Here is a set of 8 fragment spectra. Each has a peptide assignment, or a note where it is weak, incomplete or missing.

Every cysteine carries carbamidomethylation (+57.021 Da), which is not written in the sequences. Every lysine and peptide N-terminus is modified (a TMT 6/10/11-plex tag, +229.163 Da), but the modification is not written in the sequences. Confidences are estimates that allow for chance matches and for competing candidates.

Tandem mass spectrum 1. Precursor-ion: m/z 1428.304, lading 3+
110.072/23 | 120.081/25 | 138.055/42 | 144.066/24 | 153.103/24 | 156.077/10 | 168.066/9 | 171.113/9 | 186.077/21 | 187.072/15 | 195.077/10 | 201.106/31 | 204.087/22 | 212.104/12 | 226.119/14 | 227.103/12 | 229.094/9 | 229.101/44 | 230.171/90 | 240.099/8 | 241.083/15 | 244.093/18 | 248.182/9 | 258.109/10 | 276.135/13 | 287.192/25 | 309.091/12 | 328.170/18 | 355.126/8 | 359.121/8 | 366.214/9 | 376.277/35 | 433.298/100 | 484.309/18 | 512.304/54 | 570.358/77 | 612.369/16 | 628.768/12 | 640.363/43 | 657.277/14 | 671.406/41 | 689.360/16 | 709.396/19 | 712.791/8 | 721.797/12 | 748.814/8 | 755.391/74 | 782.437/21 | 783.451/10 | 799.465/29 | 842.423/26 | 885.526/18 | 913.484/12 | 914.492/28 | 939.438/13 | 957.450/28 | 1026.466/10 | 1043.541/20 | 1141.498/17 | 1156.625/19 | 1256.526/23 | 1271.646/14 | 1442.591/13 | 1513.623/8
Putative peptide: GPQQDSDS(ph)DDGEALGGNPMVAGFQDDVDIEDQTHGK 0.98
Formula: C168[13C]8H271N46[15N]2O72PS; Explained intensity: 76%; Order taken from the database: P2-Q3, S8-V27
Matched peaks: 110.07 is immonium H, 120.08 is immonium F, 171.11 is internal LG, 187.07 is internal GE, 201.11 is internal PM-CO, 212.10 is internal NP, 226.12 is internal PQ, 229.09 is internal GGN, 229.10 is internal PM, 230.17 is cleaved tag, 240.10 is internal GEA-H2O, 244.09 is internal QD, 258.11 is internal GEA, 276.14 is internal FQ, 287.19 is b1, 328.17 is internal PMV, 359.12 is internal QDD, 376.28 is y1, 433.30 is y2, 484.31 is a3, 512.30 is b3, 570.36 is y3, 612.37 is a4, 640.36 is b4, 671.41 is y4, 755.39 is b5, 782.44 is y5-NH3, 783.45 is y5-NH3 isotope, 799.47 is y5, 842.42 is b6, 914.49 is y6, 939.44 is b7-H2O, 957.45 is b7, 1026.47 is b8-H3PO4, 1043.54 is y7, 1141.50 is b9-H3PO4, 1156.63 is y8, 1256.53 is b10-H3PO4, 1271.65 is y9, 1442.59 is b12-H3PO4, 1513.62 is b13-H3PO4

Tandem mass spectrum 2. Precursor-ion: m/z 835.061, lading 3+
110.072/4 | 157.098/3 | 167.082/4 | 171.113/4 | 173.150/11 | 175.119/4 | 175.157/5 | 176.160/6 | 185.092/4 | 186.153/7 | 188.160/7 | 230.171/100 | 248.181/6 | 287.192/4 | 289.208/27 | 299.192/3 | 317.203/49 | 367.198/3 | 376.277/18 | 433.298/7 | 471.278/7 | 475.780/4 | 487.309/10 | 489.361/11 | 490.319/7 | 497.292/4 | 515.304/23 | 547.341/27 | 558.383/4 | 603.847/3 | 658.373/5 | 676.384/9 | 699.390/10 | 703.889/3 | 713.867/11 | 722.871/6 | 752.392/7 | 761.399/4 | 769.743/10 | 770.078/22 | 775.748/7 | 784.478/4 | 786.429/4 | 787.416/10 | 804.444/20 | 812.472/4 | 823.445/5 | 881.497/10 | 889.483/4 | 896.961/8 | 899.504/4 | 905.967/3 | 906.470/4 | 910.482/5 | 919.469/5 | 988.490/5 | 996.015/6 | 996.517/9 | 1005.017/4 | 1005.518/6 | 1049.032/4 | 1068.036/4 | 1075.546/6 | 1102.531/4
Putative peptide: SPTPSLS(ph)PARNS(ph)DQEGGGK 0.99
Formula: C92[13C]8H167N27[15N]2O41P2; Explained intensity: 63%; Order taken from the database: P2-T3, P4-S5, S7-S12
Matched peaks: 157.10 is internal PS-CO, 167.08 is internal PS-H2O, 185.09 is internal PS, 230.17 is cleaved tag, 289.21 is a1, 317.20 is b1, 376.28 is y1, 433.30 is y2, 487.31 is a3, 490.32 is y3, 497.29 is b3-H2O, 515.30 is b3, 547.34 is y4, 658.37 is y5-H2O, 676.38 is y5, 699.39 is b5, 713.87 is y12-H3PO4++, 784.48 is a6, 786.43 is y6-H2O, 787.42 is y6-NH3, 804.44 is y6, 812.47 is b6, 881.50 is b7-H3PO4, 919.47 is y7, 988.49 is y8-H3PO4, 1102.53 is y9-H3PO4

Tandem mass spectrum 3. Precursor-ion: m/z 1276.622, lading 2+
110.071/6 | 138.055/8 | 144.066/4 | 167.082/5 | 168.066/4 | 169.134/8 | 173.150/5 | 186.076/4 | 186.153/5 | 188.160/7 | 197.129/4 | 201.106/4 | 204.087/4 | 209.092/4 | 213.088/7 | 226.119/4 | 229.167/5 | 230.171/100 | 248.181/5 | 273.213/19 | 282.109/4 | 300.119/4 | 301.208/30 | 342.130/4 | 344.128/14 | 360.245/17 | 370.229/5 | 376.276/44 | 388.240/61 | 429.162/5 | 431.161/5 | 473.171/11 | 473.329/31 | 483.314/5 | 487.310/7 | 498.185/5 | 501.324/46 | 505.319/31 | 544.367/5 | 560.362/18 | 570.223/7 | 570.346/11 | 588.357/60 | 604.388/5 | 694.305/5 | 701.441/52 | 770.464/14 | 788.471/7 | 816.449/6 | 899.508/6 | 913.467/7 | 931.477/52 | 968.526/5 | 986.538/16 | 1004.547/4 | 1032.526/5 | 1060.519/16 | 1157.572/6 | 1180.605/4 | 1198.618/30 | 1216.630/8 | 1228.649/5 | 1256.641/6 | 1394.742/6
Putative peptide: ASLSPMDEPVPDSES(ph)PVEK 0.70 or ASLSPMDEPVPDS(ph)ESPVEK 0.30
Matched peaks (best match): 169.13 is internal PV-CO, 197.13 is internal PV, 213.09 is internal PD, 230.17 is cleaved tag, 273.21 is a1, 282.11 is internal PDS-H2O, 300.12 is internal PDS, 301.21 is b1, 342.13 is internal DEP, 344.13 is internal PMD, 360.25 is a2, 370.23 is b2-H2O, 376.28 is y1, 388.24 is b2, 429.16 is internal PDSE, 431.16 is internal SPMD, 473.17 is internal PMDE, 473.33 is a3, 483.31 is b3-H2O, 487.31 is y2-H2O, 501.32 is b3, 505.32 is y2, 560.36 is a4, 570.22 is internal PMDEP, 570.35 is b4-H2O, 588.36 is b4, 604.39 is y3, 701.44 is y4, 770.46 is y5-H3PO4, 816.45 is b6, 899.51 is y6-H3PO4, 913.47 is b7-H2O, 931.48 is b7, 986.54 is y7-H3PO4, 1032.53 is a8, 1060.52 is b8, 1157.57 is b9, 1198.62 is y9-H3PO4, 1228.65 is a10, 1256.64 is b10, 1394.74 is y11-H3PO4

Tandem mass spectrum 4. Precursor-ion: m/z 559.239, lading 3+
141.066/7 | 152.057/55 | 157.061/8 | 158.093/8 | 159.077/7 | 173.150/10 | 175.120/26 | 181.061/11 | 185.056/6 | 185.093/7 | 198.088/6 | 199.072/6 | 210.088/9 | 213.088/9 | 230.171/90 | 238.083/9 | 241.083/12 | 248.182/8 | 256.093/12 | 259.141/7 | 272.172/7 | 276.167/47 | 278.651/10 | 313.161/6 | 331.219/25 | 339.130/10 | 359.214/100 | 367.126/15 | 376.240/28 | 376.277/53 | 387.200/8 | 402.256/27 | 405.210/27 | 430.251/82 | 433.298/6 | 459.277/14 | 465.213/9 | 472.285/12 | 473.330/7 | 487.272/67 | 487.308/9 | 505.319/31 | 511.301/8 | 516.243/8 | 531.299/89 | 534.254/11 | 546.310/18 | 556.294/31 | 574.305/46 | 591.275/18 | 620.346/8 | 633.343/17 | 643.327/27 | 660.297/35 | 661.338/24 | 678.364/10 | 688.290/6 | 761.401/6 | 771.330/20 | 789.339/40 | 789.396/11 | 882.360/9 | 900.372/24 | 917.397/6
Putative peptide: EQSSQES(ph)GEETR 0.99
Formula: C59[13C]4H104N18[15N]O32P; Explained intensity: 52%; Order taken from the database: E6-S7
Matched peaks: 158.09 is y1-NH3, 175.12 is y1, 230.17 is cleaved tag, 259.14 is y2-NH3, 276.17 is y2, 331.22 is a1, 359.21 is b1, 387.20 is y3-H2O, 405.21 is y3, 459.28 is a2, 487.27 is b2, 516.24 is y4-H2O, 534.25 is y4, 546.31 is a3, 556.29 is b3-H2O, 574.31 is b3, 591.28 is y5, 633.34 is a4, 643.33 is b4-H2O, 660.30 is y6-H3PO4, 661.34 is b4, 761.40 is a5, 789.34 is y7-H3PO4, 789.40 is b5, 917.40 is y8-H3PO4

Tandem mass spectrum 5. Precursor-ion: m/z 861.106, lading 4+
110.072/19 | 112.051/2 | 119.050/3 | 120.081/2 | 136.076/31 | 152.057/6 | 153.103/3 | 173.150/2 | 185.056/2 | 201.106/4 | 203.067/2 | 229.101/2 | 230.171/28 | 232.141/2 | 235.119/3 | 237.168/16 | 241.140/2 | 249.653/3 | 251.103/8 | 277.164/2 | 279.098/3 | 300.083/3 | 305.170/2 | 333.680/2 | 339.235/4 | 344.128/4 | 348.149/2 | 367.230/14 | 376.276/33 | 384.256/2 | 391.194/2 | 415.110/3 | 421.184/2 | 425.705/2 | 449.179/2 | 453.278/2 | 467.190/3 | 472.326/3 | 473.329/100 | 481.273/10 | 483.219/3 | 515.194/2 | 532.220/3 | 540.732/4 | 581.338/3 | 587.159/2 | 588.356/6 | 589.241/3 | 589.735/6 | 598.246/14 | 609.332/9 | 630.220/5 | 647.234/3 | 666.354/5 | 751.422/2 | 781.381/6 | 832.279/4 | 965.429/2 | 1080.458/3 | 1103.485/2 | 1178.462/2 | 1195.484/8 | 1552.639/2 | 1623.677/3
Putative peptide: HNQGDS(ph)DDDVEEAHPMDGNDSDYDPK isolated at M+1 0.99
Formula: C131[13C]8H205N36[15N]2O60PS; Explained intensity: 86%; Order taken from the database: S6-D9, V10-D22
Matched peaks: 110.07 is immonium H, 136.08 is immonium Y, 185.06 is internal DS-H2O, 201.11 is internal PM-CO, 203.07 is internal DS, 229.10 is internal PM, 230.17 is cleaved tag, 235.12 is internal HP, 237.17 is y2++, 241.14 is b2++, 251.10 is internal DY-CO, 279.10 is internal DY, 305.17 is b3++, 333.68 is b4++, 339.24 is a1, 344.13 is internal PMD, 367.23 is b1, 376.28 is y1, 391.19 is b5++, 425.71 is b6-H3PO4++, 453.28 is a2, 467.19 is internal EEAH, 473.33 is y2, 481.27 is b2, 483.22 is b7-H3PO4++, 515.19 is internal PMDGN, 540.73 is b8-H3PO4++, 581.34 is a3, 588.36 is y3, 598.25 is b9-H3PO4++, 609.33 is b3, 630.22 is internal PMDGND, 647.23 is b9++, 666.35 is b4, 751.42 is y4, 781.38 is b5, 965.43 is b7-H3PO4, 1080.46 is b8-H3PO4, 1195.48 is b9-H3PO4, 1552.64 is b12-H3PO4, 1623.68 is b13-H3PO4

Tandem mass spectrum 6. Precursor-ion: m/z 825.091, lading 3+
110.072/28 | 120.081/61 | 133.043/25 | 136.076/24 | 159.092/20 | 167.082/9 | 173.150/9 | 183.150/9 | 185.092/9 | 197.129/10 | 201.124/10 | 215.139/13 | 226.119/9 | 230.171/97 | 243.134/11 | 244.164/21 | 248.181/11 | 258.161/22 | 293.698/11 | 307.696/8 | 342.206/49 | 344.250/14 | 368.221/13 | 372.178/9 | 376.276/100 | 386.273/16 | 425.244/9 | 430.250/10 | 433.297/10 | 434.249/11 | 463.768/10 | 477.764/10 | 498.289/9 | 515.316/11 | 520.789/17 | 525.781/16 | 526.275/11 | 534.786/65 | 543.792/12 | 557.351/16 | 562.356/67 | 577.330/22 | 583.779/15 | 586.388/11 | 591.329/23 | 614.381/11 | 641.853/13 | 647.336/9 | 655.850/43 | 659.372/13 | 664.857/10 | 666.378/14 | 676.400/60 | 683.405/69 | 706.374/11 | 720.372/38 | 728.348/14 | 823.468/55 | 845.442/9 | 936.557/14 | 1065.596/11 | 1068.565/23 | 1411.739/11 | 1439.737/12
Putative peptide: REVS(ph)PSSNLEEIFNWK 0.99
Formula: C102[13C]8H172N25[15N]2O35P; Explained intensity: 71%; Order taken from the database: S4-N8, L9-E10
Matched peaks: 120.08 is immonium F, 159.09 is immonium W, 167.08 is internal PS-H2O, 185.09 is internal PS, 215.14 is internal LE-CO, 230.17 is cleaved tag, 243.13 is internal LE, 258.16 is b2++, 307.70 is b3++, 342.21 is b4-H3PO4++, 372.18 is internal LEE, 376.28 is y1, 386.27 is b1, 434.25 is b6-H3PO4++, 477.76 is b7-H3PO4++, 498.29 is b2-NH3, 515.32 is b2, 534.79 is b8-H3PO4++, 562.36 is y2, 583.78 is b8++, 586.39 is a3, 591.33 is b9-H3PO4++, 614.38 is b3, 655.85 is b10-H3PO4++, 659.37 is y3-NH3, 676.40 is y3, 683.41 is b4-H3PO4, 720.37 is b11-H3PO4++, 823.47 is y4, 936.56 is y5, 1065.60 is y6, 1068.57 is b8-H3PO4, 1439.74 is b11-H3PO4

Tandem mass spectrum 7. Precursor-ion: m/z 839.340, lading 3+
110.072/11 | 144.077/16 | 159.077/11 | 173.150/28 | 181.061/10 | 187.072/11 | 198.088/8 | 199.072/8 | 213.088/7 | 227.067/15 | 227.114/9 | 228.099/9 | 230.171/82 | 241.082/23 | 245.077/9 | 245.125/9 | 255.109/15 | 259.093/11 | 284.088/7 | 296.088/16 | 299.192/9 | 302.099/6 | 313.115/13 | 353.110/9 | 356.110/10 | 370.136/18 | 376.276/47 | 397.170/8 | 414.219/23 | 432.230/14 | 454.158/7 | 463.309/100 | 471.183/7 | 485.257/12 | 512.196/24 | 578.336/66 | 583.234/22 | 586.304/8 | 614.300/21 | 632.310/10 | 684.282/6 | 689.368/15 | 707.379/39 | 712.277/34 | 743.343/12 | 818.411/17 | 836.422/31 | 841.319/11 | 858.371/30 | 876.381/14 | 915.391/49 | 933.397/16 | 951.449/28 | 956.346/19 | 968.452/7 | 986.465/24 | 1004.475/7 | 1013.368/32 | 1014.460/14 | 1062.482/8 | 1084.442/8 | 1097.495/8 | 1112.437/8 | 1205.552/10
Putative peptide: S(ph)DAEEDGVTGS(ph)QDEEDSK 0.85 or S(ph)DAEEDGVT(ph)GSQDEEDSK 0.15
Formula: C88[13C]8H154N22[15N]2O50P2; Explained intensity: 73%; Order taken from the database: T9-Q12
Matched peaks (best match): 159.08 is internal TG, 187.07 is internal DA, 227.07 is internal ED-H2O, 230.17 is cleaved tag, 241.08 is internal EE-H2O, 245.08 is internal ED, 259.09 is internal EE, 284.09 is internal EDG-H2O, 302.10 is internal EDG, 376.28 is y1, 397.17 is b1, 414.22 is b2-H3PO4, 463.31 is y2, 485.26 is b3-H3PO4, 512.20 is b2, 578.34 is y3, 583.23 is b3, 614.30 is b4-H3PO4, 684.28 is a4, 689.37 is y4-H2O, 707.38 is y4, 712.28 is b4, 743.34 is b5-H3PO4, 818.41 is y5-H2O, 836.42 is y5, 841.32 is b5, 858.37 is b6-H3PO4, 915.39 is b7-H3PO4, 951.45 is y6, 956.35 is b6, 1013.37 is b7, 1014.46 is b8-H3PO4, 1062.48 is y7-NH3, 1084.44 is a8, 1112.44 is b8, 1205.55 is y9-H3PO4

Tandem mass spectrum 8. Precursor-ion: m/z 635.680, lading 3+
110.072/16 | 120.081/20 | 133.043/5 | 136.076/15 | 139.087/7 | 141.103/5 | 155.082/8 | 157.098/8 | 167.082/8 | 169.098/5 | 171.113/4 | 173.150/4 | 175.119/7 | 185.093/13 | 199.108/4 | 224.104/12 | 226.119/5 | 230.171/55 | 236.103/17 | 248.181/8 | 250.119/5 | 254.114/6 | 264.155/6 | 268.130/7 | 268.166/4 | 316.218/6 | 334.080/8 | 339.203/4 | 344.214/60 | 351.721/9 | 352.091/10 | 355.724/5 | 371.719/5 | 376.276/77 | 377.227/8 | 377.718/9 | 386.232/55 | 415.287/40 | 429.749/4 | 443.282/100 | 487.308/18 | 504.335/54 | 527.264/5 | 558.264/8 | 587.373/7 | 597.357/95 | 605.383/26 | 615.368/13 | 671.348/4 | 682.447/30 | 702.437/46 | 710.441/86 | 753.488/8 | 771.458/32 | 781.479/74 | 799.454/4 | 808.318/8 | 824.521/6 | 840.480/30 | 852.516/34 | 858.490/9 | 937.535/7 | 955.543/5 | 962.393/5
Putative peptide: NVPGLAAPSS(ph)PTQK 0.95 or NVPGLAAPS(ph)SPTQK 0.05
Formula: C75[13C]8H140N19[15N]2O27P; Explained intensity: 81%; Order taken from the database: P3-G4, P8-S10
Matched peaks (best match): 141.10 is internal AP-CO, 155.08 is internal PG, 157.10 is internal PS-CO, 167.08 is internal PS-H2O, 169.10 is internal AP, 171.11 is internal GL, 185.09 is internal PS, 199.11 is internal PT, 230.17 is cleaved tag, 268.17 is internal PGL, 316.22 is a1, 334.08 is internal PSS(ph)-H2O, 339.20 is internal PGLA, 344.21 is b1, 351.72 is y4++, 352.09 is internal PSS(ph), 376.28 is y1, 386.23 is y5-H3PO4++, 415.29 is a2, 429.75 is y6-H3PO4++, 443.28 is b2, 487.31 is y2-NH3, 504.34 is y2, 527.26 is y7++, 587.37 is y3-H2O, 597.36 is b4, 605.38 is y3, 682.45 is a5, 702.44 is y4, 710.44 is b5, 753.49 is a6, 771.46 is y5-H3PO4, 781.48 is b6, 824.52 is a7, 852.52 is b7, 858.49 is y6-H3PO4, 955.54 is y7-H3PO4

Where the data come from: The sample was taken from Mus musculus.